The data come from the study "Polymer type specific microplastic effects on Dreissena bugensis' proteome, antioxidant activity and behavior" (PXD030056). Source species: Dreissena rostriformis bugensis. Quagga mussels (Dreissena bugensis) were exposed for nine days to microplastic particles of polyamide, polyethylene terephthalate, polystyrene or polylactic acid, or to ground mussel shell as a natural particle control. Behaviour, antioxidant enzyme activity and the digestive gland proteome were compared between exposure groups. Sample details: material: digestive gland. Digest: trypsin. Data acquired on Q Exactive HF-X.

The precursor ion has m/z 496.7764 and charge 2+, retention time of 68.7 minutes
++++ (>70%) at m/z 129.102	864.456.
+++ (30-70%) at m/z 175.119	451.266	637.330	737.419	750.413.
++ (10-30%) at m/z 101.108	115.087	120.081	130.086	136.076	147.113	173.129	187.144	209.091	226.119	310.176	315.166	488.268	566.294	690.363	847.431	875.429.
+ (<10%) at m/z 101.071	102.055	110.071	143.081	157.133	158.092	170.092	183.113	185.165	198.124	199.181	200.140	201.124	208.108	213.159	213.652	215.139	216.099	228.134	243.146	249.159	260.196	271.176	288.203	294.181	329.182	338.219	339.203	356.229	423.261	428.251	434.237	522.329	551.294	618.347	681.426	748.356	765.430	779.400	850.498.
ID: KNIADYLR
ID confidence: uncertain, 45%
Other candidates: KNLADYLR (uncertain, 45%)
Peak identities under the best match: 101.11 a1; 136.08 immonium Y; 158.09 y1-17; 175.12 y1; 200.14 internal-NI-28; 226.12 b2-17; 228.13 internal-NI; 243.15 b2; 271.18 y2-17; 288.20 y2; 338.22 b3-18; 339.20 b3-17; 356.23 b3; 434.24 y3-17; 451.27 y3; 488.27 p-17^2; 566.29 y4; 637.33 y5; 750.41 y6; 847.43 y7-17; 864.46 y7